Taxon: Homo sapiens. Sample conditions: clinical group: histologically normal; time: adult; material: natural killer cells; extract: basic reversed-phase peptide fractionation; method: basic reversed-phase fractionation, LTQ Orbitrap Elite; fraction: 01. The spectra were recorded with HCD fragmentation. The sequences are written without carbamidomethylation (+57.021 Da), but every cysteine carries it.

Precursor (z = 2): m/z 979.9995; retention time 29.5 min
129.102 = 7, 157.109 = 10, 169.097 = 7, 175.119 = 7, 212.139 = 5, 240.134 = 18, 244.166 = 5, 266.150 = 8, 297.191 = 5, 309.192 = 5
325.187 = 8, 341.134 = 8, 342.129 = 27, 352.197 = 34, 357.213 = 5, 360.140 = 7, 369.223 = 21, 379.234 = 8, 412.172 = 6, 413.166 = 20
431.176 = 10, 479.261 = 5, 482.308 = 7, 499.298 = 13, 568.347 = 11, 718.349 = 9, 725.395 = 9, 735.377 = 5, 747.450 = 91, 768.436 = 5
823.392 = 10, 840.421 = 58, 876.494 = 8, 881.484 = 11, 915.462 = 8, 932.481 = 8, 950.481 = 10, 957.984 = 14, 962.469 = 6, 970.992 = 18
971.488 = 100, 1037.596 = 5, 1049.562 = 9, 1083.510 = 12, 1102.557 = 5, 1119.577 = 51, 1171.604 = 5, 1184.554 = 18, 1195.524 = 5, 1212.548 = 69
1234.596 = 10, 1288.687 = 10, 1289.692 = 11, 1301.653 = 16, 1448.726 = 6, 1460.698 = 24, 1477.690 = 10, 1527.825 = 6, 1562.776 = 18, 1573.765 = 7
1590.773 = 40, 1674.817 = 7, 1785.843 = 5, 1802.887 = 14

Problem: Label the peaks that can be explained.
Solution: 175.119 y1 +R, 369.223 y3 +PP, 482.308 y4 +L, 747.450 y7 +PPA, 876.494 y8 +E, 1119.577 y10 +NE, 1234.596 y11 +D, 1460.698 y13 +PE, 1674.817 y15 +TL, 1802.887 y16 +Q, 499.298 b4, 725.395 b6 +PE, 840.421 b7 +D, 1083.510 b9 +NE, 1212.548 b10 +E, 1477.690 b13 +PPA, 1590.773 b14 +L, 157.109 y1-H2O, 352.197 y3-NH3, 1102.557 y10-NH3, 823.392 b7-NH3, 1195.524 b10-NH3, 1184.554 a10, 1562.776 a14, 970.992 prec-H2O++, 971.488 prec-NH3++, 169.097 PA internal, 266.150 PPA internal, 342.129 PED internal, 379.234 PPAL internal

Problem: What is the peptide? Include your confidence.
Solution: RQTLPEDNEEPPALPPR 0.99

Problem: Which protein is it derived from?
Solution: Hematopoietic lineage cell-specific protein (HCLS1, P14317), residues 331 to 347.

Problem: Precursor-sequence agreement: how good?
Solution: theoretical_mz=980.0002; error=-0.7 ppm.

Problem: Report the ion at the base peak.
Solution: Peak at m/z 971.488, assigned prec-NH3++: the whole peptide after loss of ammonia.

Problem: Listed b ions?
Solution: b4, b6, b7, b9, b10, b13 and b14.